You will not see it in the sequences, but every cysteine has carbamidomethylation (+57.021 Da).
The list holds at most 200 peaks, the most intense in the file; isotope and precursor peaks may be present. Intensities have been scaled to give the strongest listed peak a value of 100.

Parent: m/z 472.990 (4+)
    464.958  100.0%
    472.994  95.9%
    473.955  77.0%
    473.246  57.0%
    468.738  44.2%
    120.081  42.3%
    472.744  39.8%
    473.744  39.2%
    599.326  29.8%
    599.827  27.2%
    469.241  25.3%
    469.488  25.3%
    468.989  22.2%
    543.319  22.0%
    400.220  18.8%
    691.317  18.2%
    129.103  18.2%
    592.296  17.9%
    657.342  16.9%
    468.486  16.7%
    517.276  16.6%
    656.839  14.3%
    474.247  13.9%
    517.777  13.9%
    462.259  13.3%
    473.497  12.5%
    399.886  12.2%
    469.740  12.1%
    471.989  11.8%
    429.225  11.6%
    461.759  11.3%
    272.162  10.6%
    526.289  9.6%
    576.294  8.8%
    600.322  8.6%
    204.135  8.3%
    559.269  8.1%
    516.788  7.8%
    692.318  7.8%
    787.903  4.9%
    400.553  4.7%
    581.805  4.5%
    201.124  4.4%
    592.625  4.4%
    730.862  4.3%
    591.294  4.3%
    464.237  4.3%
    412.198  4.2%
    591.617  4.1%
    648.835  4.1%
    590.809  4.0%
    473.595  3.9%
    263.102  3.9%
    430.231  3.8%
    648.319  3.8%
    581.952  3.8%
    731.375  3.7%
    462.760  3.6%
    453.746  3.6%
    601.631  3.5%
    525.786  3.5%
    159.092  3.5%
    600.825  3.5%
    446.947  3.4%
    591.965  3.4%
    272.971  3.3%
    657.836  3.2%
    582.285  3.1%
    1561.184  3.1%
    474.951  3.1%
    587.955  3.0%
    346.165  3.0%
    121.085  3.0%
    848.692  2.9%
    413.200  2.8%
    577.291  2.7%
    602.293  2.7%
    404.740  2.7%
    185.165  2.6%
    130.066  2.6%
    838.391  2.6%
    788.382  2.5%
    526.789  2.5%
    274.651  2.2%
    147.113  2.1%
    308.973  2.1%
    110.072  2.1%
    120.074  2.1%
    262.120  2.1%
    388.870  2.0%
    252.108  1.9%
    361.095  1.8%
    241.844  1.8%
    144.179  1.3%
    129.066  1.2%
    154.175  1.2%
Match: KWNFDFQ(deam)NHKPLEGK 0.40 or KWNFDFQNHKPLEGK as its M+1 isotope 0.40 or KWNFDFQN(deam)HKPLEGK 0.15
Protein: Cyclin-dependent kinase inhibitor 1B (CDKN1B, P46527); Position in protein: 59-73; Taxon: Homo sapiens; Precursor neutral mass: 1887.931 Da
Fragment ions, assuming the first: 472.994 (p(4+)); 473.246 (p(4+) M+1); 468.738 (p-NH3(4+)); 120.081 (immonium F); 469.241 (p-NH3(4+) M+2); 469.488 (p-NH3(4+) M+3); 468.989 (p-NH3(4+) M+1); 543.319 (y5); 400.220 (y10(3+)); 691.317 (b5); 129.103 (y1-H2O); 657.342 (y11(2+)); 468.486 (p-H2O(4+)); 517.276 (y9-H2O(2+)); 517.777 (y9-H2O(2+) M+1); 462.259 (y8(2+) M+1); 473.497 (p(4+) M+2); 429.225 (b3); 461.759 (y8(2+)); 272.162 (y5(2+)); 526.289 (y9(2+)); 576.294 (b4); 204.135 (y2); 559.269 (b4-NH3); 692.318 (b5 M+1); 400.553 (y10(3+) M+1); 730.862 (y12(2+)); 591.294 (y10-NH3(2+)); 412.198 (b3-NH3); 590.809 (y10-H2O(2+)); 263.102 (internal FD); 430.231 (b3 M+1); 648.319 (y11-H2O(2+)); 462.760 (y8(2+) M+2); 159.092 (immonium W); 346.165 (b5(2+)); 121.085 (immonium F M+1); 404.740 (y7(2+)); 838.391 (b6); 526.789 (y9(2+) M+1); 147.113 (y1); 110.072 (immonium H); 262.120 (internal NF); 252.108 (internal NH)

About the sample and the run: Species sampled: Homo sapiens. The proteins underwent trypsin digestion. Note that fragmentation was by HCD.